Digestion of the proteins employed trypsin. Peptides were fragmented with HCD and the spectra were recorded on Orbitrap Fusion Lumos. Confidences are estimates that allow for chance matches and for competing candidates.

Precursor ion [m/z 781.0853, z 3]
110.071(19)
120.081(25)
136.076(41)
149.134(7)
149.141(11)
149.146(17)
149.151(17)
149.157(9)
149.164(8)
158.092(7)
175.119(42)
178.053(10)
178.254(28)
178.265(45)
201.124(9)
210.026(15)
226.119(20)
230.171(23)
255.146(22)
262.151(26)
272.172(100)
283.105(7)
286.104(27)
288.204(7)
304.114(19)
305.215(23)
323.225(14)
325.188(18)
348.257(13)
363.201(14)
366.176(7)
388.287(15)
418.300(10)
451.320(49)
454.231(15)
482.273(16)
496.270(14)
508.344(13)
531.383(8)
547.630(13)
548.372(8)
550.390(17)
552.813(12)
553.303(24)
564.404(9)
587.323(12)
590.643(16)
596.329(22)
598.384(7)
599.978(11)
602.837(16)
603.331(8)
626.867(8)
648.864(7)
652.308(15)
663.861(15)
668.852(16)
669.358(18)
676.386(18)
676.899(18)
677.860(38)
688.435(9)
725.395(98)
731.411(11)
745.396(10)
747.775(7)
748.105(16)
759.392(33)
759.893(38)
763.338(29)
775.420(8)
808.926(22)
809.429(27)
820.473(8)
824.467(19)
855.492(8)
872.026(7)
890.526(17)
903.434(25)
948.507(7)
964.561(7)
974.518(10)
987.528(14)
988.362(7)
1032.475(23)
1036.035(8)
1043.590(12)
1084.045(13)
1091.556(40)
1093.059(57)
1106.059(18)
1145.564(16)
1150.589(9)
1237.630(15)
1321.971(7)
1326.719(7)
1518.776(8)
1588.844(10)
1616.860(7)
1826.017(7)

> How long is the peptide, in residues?
Peptide length = 17 residues.

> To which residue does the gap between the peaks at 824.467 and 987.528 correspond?
The spacing comes out at 163.061. That corresponds to tyrosine (Y), residue mass 163.063.

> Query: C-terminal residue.
Arginine (R).

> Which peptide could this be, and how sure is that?
(+304.21)-AREC(+57.02)GLLSYYVPQVEPR
Chance of being right: 0.99

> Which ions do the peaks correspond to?
y1 175.119; y2 272.172; y6 725.395; y6(2+) 363.201; y7 824.467; y8 987.528; y9 1150.589; y10 1237.630; b6(2+) 496.270; b7(2+) 552.813; b8(2+) 596.329; b9(2+) 677.860; b10(2+) 759.392; b11(2+) 808.926; y1-NH3 158.092; y2-NH3 255.146; y4-H2O 482.273; b8-H2O(2+) 587.323; b9-H2O(2+) 668.852; a1 348.257; int VPQ 325.188; int PQVE 454.231; immonium Y 136.076; cleaved tag 305.215; b9-H2O(2+) isotope 669.358; b10(2+) isotope 759.893; b11(2+) isotope 809.429

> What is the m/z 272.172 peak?
The annotation at m/z 272.172 is y2, which stands for the last 2 residues (PR), charge 1+.

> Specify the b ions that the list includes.
b6, b7, b8, b9, b10 and b11.

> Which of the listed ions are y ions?
y1, y2, y6, y7, y8, y9 and y10.